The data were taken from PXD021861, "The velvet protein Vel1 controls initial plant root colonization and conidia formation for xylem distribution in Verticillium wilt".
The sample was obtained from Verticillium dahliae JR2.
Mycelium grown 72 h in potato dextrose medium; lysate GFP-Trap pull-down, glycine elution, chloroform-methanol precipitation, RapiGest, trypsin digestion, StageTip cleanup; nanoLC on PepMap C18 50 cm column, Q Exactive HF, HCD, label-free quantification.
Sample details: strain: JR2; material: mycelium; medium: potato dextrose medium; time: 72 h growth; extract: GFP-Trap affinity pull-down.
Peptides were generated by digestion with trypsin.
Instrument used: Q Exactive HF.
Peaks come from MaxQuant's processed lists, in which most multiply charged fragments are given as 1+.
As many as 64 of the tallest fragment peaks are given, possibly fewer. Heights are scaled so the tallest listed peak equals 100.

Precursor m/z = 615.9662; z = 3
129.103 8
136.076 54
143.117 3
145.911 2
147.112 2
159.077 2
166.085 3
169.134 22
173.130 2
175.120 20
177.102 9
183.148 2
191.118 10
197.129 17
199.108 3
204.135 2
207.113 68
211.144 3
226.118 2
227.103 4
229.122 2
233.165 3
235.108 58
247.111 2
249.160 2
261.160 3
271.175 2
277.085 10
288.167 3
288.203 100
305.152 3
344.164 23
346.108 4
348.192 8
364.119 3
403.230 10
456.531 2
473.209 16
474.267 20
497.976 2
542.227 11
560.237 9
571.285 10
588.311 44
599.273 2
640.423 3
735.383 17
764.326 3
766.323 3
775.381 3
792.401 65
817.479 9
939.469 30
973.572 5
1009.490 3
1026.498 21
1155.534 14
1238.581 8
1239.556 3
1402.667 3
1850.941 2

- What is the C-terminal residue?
  R, arginine.

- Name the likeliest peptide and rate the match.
  AYLPVM[+15.9949]ESFGFNADLR (confident, 99%)

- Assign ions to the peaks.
  175.120 y1+ +R, 288.203 y2+ +L, 403.230 y3+ +D, 474.267 y4+ +A, 588.311 y5+ +N, 735.383 y6+ +F, 792.401 y7+ +G, 939.469 y8+ +F, 1026.498 y9+ +S, 1155.534 y10+ +E, 235.108 b2+ +AY, 348.192 b3+ +L, 271.175 y2-NH3+, 229.122 y4-NH3++, 571.285 y5-NH3+, 775.381 y7-NH3+, 1238.581 y11-CH4SO+, 207.113 a2+, 169.134 internal PV-CO, 183.148 internal LP-CO, 197.129 internal PV, 211.144 internal LP, 247.111 internal VM[+15.9949], 277.085 internal M[+15.9949]E, 344.164 internal PVM[+15.9949], 346.108 internal M[+15.9949]ES-H2O, 364.119 internal M[+15.9949]ES, 473.209 internal PVM[+15.9949]E, 560.237 internal PVM[+15.9949]ES, 136.076 imm(Y)

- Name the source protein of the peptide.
  Elongation factor 2 (BJF96_g2398, A0A2J8CTE7), residues 771 to 786.

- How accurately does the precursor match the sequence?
  The computed m/z is 615.9662; the error is therefore 0.0 ppm.

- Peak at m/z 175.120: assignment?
  The ion observed at m/z 175.120 is y1+. It represents the last residue (R), charge 1+.